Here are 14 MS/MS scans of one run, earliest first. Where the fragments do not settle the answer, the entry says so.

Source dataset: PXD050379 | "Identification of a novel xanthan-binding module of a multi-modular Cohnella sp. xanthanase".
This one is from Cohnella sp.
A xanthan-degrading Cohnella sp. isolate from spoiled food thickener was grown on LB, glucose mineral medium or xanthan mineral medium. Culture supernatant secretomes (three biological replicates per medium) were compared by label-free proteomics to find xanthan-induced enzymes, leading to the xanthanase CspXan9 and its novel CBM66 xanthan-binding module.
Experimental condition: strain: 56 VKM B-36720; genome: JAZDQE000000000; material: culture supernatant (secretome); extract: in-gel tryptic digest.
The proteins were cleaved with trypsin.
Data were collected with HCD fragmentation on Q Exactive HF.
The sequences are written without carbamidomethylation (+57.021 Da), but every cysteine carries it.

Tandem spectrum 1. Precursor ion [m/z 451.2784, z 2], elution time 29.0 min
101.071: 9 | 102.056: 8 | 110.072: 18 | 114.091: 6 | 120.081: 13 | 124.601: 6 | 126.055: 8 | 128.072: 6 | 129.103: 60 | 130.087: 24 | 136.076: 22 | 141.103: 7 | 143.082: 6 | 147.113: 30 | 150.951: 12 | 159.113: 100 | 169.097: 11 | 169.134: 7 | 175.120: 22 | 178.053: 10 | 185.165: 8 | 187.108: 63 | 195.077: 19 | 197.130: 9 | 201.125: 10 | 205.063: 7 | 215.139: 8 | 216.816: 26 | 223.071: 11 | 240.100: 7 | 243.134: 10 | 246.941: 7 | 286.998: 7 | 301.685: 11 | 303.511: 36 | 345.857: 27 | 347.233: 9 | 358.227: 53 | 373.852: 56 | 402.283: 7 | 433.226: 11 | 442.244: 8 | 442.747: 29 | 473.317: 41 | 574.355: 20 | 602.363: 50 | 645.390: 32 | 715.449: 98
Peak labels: imm(E) 102.06 | a2 159.11 | b2-H2O 169.10 | y1 175.12 | b2 187.11 | internal IE-CO 215.14 | internal IE 243.13 | y5^2+ 301.69 | y6^2+ 358.23 | y3 402.28 | y4 473.32 | y5 602.36 | y6 715.45
Candidate: SVIEAVKR
Conf.: fairly high
Formula: C39H72N12O12; Explained intensity: 45%; Protein match: Cysteine desulfurase (DFP98_102297, A0A3D9KPE2); Position in protein: 31-38

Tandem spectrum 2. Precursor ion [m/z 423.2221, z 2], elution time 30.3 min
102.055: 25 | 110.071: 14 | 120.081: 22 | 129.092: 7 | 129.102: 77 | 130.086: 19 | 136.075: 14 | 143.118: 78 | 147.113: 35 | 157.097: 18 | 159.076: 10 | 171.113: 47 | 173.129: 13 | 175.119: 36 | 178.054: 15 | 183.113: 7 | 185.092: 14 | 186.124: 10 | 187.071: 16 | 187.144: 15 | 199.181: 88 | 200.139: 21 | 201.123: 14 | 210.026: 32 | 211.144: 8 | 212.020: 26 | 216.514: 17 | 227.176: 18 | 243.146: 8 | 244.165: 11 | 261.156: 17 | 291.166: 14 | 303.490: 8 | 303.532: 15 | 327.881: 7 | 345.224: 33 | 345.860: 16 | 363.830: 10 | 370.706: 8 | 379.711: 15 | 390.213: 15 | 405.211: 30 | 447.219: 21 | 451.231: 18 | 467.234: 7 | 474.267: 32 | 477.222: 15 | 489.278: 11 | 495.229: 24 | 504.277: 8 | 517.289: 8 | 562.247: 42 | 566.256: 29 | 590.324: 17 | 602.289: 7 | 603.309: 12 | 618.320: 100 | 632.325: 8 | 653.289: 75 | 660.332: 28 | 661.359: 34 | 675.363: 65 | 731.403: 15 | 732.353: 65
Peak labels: imm(E) 102.06 | y1-H2O 129.10 | y1-NH3 130.09 | a2 143.12 | y1 147.11 | b2 171.11 | y2-H2O 243.15 | y2 261.16 | y4 447.22 | y5 562.25 | y7 732.35
Candidate: LGIDGENK
Conf.: fairly high
Formula: C35H60N10O14; Explained intensity: 28%; Protein match: succinate dehydrogenase (sdhA, A0ABT6TDD2); Position in protein: 301-308

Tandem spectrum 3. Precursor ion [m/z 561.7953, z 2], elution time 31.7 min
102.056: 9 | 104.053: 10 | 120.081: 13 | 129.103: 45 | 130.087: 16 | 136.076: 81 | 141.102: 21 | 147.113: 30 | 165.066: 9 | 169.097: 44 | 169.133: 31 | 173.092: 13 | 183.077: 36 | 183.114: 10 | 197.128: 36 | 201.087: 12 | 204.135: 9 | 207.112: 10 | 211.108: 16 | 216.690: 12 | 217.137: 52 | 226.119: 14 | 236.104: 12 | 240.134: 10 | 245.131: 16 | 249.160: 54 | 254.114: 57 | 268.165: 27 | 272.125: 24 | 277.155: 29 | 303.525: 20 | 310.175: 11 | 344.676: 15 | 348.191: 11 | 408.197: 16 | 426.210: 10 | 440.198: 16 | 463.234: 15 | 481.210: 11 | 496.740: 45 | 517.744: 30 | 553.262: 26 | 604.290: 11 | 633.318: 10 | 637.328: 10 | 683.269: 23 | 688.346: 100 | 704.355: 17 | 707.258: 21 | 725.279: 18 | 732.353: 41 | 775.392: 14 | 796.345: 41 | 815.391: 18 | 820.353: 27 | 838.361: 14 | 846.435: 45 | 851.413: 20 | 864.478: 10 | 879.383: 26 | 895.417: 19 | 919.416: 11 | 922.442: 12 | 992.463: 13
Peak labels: y1-H2O 129.10 | y1-NH3 130.09 | imm(Y) 136.08 | y1 147.11 | a2 249.16 | b2 277.16 | b3 348.19 | y11-NH3^2+ 496.74 | b7 704.36 | y9 775.39 | y10 846.44 | y11-NH3 992.46
Candidate: IYAAGLDGGGTK
Conf.: medium

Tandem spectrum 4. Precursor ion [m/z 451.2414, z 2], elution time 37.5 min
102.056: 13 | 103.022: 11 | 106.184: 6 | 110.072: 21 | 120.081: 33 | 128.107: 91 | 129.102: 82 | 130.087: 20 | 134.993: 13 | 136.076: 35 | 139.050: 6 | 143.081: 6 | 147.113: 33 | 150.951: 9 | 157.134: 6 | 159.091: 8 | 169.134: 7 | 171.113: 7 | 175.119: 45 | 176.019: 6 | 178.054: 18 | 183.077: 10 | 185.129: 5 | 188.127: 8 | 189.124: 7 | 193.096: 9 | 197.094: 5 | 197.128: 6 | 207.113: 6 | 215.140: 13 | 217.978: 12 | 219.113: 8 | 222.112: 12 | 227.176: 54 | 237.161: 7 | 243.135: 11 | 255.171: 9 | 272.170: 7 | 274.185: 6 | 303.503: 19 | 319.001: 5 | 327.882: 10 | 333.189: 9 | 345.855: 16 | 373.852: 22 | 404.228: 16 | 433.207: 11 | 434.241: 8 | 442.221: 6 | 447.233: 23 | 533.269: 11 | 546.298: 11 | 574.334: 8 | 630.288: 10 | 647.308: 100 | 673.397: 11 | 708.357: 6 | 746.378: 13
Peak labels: none
Candidate: unknown

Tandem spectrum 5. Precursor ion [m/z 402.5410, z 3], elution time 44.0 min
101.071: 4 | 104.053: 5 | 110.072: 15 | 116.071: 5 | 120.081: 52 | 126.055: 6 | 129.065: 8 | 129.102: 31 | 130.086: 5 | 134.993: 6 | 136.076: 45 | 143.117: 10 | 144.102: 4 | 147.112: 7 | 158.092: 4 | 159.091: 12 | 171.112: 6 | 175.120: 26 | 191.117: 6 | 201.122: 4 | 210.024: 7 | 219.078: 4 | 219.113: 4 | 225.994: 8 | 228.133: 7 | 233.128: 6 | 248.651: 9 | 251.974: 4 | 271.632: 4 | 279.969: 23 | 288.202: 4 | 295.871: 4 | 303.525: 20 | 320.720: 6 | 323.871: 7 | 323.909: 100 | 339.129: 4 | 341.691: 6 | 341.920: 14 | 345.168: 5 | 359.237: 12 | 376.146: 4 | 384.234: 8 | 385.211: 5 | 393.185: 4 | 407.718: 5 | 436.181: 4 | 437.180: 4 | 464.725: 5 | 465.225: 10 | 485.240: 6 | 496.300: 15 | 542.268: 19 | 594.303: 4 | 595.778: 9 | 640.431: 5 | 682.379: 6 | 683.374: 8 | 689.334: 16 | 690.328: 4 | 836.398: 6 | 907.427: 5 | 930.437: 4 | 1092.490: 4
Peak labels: a2 101.07 | imm(H) 110.07 | imm(F) 120.08 | b2 129.07 | y1-H2O 129.10 | y1-NH3 130.09 | y1 147.11 | a3 158.09 | internal GGI 228.13 | y6^2+ 271.63 | y7^2+ 345.17 | y5 485.24 | y6 542.27 | y7 689.33 | y8 836.40 | y9 907.43
Candidate: AGGIAFFGGSGHK
Conf.: high
Formula: C55H80N16O15; Explained intensity: 29%; Protein match: CARDB domain-containing protein (KB449_25725, A0ABT6TNE3); Position in protein: 1124-1136

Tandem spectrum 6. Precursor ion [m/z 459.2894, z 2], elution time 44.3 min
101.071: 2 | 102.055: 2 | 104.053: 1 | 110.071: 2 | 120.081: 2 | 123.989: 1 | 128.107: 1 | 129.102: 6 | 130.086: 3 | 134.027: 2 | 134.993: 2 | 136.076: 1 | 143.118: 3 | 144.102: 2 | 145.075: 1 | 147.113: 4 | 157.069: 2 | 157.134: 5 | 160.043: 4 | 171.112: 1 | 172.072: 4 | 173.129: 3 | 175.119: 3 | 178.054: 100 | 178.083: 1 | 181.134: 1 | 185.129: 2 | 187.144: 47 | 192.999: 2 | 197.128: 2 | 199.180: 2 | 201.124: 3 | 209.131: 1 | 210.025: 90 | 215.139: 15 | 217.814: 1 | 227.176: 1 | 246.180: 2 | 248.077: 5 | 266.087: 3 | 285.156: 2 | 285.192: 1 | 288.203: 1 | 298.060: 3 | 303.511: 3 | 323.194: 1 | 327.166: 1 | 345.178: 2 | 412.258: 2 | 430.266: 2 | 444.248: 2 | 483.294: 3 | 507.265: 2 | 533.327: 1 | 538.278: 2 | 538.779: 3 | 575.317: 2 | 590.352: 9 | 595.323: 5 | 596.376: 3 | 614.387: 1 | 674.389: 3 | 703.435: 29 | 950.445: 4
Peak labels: y1-H2O 129.10 | y1-NH3 130.09 | y1 147.11 | a2 187.14 | b2-H2O 197.13 | b2 215.14 | y2 246.18 | internal IGSS 345.18 | y5 533.33 | y6 590.35 | y7 703.44
Candidate: TIIGSSLVK
Conf.: fairly high
Formula: C41H76N10O13; Explained intensity: 28%

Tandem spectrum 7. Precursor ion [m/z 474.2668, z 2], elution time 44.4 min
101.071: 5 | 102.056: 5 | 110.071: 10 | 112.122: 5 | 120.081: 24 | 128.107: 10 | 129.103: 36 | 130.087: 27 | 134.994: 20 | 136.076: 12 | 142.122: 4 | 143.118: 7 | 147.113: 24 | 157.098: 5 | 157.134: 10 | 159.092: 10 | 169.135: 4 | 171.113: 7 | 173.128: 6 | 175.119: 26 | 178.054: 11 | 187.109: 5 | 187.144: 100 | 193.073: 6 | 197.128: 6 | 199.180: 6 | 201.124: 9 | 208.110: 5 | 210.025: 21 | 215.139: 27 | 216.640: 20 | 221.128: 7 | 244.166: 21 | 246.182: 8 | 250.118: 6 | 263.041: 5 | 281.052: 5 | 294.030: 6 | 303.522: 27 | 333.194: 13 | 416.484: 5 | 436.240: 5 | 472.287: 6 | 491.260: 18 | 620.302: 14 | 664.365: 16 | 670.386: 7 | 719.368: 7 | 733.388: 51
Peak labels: imm(E) 102.06 | y1-H2O 129.10 | y1-NH3 130.09 | y1 147.11 | imm(W) 159.09 | a2 187.14 | b2-H2O 197.13 | b2 215.14 | y2 333.19 | y4 491.26 | y5 620.30 | y6 733.39
Candidate: TIIESAWK
Conf.: fairly high
Formula: C44H70N10O13; Explained intensity: 47%

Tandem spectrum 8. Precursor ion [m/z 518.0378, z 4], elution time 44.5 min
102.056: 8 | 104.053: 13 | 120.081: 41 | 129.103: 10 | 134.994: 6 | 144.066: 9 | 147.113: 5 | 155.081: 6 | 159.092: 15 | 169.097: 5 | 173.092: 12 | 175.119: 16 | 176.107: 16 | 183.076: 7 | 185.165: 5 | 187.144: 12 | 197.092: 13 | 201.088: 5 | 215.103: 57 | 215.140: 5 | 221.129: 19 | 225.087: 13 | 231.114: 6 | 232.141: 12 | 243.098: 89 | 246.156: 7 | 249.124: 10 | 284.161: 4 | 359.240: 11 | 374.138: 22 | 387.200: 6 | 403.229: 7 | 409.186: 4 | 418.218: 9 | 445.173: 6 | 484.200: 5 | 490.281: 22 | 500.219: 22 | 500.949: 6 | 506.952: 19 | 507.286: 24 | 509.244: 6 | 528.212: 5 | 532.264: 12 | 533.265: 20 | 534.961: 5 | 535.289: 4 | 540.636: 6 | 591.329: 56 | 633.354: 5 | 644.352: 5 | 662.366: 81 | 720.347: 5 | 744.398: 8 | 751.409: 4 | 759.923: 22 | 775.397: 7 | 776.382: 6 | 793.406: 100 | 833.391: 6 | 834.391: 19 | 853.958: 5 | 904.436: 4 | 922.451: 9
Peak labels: none
Candidate: unassigned

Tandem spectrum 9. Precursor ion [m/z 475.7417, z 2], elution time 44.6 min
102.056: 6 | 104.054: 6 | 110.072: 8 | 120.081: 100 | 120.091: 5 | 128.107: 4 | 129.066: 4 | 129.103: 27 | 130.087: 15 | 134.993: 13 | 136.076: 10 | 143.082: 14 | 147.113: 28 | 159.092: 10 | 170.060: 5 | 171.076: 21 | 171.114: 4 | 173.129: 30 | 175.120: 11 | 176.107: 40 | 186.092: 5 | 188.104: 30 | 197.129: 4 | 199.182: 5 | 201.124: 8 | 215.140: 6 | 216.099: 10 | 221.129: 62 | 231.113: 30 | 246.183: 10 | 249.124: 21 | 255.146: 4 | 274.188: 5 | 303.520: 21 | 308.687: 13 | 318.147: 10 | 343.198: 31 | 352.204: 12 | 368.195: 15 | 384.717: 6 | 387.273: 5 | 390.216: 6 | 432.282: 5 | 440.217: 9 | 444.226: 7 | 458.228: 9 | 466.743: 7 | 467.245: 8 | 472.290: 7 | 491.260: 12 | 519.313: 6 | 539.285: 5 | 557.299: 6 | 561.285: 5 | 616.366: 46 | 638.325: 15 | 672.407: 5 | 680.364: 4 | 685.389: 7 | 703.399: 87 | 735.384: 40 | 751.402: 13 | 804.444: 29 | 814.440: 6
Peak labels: imm(F) 120.08 | y1-H2O 129.10 | y1-NH3 130.09 | y1 147.11 | imm(W) 159.09 | a2 188.10 | b2 216.10 | y6^2+ 368.20 | y3 390.22 | precursor-H2O^2+ 466.74 | y4 491.26 | y5 638.33 | y6 735.38
Candidate: NTPFTGWK
Conf.: medium

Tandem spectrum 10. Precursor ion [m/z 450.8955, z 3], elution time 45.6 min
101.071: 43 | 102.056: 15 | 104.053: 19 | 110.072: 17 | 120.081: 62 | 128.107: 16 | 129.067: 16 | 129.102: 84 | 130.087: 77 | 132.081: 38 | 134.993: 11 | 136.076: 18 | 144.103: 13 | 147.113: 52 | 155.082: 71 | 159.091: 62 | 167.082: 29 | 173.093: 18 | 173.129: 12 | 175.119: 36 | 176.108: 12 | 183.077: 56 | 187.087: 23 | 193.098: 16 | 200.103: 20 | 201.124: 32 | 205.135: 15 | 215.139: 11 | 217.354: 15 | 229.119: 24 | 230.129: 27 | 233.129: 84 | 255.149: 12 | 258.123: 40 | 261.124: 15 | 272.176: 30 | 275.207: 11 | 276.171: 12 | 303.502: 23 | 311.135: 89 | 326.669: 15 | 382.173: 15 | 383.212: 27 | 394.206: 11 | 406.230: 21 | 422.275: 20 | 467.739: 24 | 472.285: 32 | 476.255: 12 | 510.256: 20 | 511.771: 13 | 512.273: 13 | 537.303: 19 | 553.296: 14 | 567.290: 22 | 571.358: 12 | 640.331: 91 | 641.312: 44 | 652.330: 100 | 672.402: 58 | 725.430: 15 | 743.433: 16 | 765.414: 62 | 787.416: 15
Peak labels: none
Candidate: unknown

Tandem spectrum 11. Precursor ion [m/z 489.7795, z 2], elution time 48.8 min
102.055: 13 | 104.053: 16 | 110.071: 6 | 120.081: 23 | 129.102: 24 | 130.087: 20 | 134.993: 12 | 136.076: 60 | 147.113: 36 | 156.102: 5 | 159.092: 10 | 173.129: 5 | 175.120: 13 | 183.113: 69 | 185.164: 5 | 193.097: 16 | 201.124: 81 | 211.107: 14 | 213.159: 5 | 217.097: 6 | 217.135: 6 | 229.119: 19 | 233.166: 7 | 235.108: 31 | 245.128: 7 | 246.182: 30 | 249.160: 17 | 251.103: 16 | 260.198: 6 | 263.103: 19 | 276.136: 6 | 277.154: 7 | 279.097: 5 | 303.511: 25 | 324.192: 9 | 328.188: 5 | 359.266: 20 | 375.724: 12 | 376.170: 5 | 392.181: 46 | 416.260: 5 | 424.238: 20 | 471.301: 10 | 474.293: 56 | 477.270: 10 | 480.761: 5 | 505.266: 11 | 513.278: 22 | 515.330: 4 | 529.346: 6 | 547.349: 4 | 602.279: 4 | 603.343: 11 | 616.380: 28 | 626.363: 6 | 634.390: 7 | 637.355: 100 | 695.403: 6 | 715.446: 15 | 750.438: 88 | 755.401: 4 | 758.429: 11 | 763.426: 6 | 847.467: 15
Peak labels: a1 102.06 | y1-H2O 129.10 | y1-NH3 130.09 | imm(Y) 136.08 | y1 147.11 | internal VL-CO 185.16 | a2 201.12 | b2-H2O 211.11 | internal VL 213.16 | b2 229.12 | y2 246.18 | internal LY-CO 249.16 | internal YD-CO 251.10 | internal LY 277.15 | internal YD 279.10 | b3-H2O 324.19 | internal DIV 328.19 | y3 359.27 | y6^2+ 375.72 | internal LYD 392.18 | y4 474.29 | a4 477.27 | b4 505.27 | b5-H2O 602.28 | y5 637.36 | y6 750.44
Candidate: EVLYDIVK
Conf.: high
Formula: C46H75N9O14; Explained intensity: 60%

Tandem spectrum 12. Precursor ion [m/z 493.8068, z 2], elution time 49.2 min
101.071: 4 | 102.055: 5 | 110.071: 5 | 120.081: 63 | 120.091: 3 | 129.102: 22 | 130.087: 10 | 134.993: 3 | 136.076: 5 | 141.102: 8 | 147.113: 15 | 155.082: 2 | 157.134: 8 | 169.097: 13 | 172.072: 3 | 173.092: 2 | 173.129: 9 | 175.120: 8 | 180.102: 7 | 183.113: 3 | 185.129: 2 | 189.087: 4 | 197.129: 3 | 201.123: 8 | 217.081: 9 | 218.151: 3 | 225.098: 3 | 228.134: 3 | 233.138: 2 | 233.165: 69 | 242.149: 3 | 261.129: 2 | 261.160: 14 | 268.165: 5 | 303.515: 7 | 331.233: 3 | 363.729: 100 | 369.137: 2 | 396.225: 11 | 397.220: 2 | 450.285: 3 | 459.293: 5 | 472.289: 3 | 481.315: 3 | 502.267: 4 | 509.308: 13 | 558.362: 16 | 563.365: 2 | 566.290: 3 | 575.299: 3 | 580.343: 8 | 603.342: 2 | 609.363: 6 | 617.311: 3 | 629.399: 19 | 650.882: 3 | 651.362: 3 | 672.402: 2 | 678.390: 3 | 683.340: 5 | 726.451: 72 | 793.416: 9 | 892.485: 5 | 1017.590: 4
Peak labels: imm(Q) 101.07 | imm(F) 120.08 | y1-H2O 129.10 | y1-NH3 130.09 | internal PA-CO 141.10 | y1 147.11 | internal LA-CO 157.13 | internal PA 169.10 | internal LA 185.13 | y2-NH3 201.12 | y2 218.15 | internal VQ 228.13 | a2 233.17 | internal QL 242.15 | b2 261.16 | internal PAV 268.17 | y3 331.23 | y7^2+ 363.73 | internal PAVQ 396.23 | y4 459.29 | internal PAVQL 509.31 | y5 558.36 | internal PAVQLA 580.34 | y6 629.40 | y7 726.45
Candidate: FLPAVQLAK
Conf.: high
Formula: C48H79N11O11; Explained intensity: 76%
Further peaks fit a co-eluting peptide: LSEEQVDDLFKR, 3+, precursor 493.59. Ions: y1 175.12 | y3 450.29 | y4 563.37 | y5 678.39 | y6 793.42 | y7 892.49

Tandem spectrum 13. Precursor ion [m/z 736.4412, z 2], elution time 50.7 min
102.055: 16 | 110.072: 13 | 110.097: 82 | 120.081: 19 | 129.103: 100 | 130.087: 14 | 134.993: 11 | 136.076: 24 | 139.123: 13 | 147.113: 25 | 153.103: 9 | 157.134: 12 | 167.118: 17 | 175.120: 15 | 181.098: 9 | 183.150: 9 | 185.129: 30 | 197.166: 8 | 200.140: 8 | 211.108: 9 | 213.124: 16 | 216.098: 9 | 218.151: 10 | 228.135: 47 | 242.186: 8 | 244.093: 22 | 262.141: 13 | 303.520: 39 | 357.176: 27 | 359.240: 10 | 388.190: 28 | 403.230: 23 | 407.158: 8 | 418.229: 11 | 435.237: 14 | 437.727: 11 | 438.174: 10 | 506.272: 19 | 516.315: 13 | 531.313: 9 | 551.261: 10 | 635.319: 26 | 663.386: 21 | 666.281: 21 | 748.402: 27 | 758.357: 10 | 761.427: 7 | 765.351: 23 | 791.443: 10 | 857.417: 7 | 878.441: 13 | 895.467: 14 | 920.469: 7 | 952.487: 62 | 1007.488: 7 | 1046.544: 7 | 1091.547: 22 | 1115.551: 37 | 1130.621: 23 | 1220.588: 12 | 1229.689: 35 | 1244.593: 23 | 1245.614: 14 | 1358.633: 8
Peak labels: none
Candidate: unidentified

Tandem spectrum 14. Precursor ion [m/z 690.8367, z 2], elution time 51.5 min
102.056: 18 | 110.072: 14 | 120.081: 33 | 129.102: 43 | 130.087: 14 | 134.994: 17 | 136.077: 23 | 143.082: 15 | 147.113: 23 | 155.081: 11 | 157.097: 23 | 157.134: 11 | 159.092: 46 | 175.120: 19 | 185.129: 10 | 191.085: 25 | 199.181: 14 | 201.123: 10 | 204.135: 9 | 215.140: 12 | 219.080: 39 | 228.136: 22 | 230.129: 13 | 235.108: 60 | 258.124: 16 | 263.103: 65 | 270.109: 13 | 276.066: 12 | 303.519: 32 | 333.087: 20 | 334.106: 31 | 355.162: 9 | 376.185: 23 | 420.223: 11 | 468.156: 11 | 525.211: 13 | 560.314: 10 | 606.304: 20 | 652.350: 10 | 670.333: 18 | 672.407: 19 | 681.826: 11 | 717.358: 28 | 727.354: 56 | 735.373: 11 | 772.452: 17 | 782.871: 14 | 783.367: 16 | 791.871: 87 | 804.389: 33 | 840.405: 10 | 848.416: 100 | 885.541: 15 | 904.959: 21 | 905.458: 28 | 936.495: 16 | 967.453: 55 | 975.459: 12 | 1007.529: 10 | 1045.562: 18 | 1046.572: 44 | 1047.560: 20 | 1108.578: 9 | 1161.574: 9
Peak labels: none
Candidate: not identified